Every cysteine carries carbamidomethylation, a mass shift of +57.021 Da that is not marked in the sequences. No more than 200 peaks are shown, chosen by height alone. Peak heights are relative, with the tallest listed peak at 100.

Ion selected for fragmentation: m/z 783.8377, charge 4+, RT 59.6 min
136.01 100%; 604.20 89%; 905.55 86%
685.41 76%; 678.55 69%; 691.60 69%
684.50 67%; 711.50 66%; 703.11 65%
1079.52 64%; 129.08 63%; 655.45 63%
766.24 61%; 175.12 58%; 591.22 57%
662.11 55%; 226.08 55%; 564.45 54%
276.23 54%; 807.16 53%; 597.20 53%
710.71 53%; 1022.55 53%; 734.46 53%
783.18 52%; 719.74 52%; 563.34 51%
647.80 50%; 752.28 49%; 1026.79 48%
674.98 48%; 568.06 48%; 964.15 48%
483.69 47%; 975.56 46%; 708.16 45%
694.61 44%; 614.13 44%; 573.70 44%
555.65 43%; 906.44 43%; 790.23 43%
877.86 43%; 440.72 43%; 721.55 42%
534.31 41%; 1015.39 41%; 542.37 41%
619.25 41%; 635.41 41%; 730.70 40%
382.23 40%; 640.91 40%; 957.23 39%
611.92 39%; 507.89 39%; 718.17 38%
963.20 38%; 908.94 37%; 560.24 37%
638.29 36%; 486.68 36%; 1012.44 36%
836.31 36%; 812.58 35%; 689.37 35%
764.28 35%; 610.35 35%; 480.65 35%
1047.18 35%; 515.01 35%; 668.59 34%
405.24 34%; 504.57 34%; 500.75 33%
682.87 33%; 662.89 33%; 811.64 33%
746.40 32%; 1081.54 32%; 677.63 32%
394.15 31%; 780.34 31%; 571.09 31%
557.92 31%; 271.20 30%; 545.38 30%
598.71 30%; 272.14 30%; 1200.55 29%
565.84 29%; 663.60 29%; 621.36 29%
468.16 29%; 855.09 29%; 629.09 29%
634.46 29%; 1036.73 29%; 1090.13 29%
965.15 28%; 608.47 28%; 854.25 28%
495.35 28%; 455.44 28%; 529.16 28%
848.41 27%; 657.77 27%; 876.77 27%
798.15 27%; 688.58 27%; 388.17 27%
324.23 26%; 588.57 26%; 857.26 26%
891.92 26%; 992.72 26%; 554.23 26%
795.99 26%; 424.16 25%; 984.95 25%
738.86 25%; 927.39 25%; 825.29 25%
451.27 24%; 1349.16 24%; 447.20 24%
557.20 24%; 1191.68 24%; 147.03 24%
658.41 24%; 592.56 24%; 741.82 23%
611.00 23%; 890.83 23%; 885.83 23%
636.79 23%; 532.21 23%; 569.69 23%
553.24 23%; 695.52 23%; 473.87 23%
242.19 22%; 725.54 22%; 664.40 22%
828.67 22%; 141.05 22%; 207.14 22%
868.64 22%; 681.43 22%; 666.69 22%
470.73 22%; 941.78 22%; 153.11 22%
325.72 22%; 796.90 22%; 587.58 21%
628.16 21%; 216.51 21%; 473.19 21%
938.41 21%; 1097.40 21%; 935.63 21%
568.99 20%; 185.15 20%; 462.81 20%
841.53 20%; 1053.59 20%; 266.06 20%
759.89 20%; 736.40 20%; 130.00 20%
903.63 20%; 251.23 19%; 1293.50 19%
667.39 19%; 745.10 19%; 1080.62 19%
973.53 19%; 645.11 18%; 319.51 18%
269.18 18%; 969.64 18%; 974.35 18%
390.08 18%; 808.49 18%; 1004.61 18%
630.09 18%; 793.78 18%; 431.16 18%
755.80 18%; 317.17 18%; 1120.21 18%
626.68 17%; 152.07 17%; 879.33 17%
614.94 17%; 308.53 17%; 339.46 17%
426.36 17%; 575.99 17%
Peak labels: 175.12 y1 +R, 276.23 y2 +T, 405.24 y3 +E, 534.31 y4 +E, 734.46 y6 +TV, 812.58 y14(2+), 905.55 y16(2+) +GE, 426.36 b4, 242.19 b5(2+) +G, 655.45 b7 +GD, 848.41 b16(2+), 388.17 y3-NH3, 1079.52 y9 or b10
Ranking: {"KPSIGGDKS(ph)EEDGEGEDDKSEETVEETR": "75%", "KPS(ph)IGGDKSEEDGEGEDDKSEETVEETR": "25%"}
Localization is not certain.
Protein match: Ino eighty subunit 1 (IES1, P43579)
Protein positions: 485-512
Protein's organism: Saccharomyces cerevisiae
Neutral mass: 3131.322 Da

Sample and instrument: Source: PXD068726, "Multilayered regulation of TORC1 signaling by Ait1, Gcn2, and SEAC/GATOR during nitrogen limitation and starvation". Sample origin: Saccharomyces cerevisiae. The protease used was trypsin. Acquisition was done on Orbitrap Fusion Lumos. Low-resolution MS/MS; allow 0.5 m/z on fragment masses.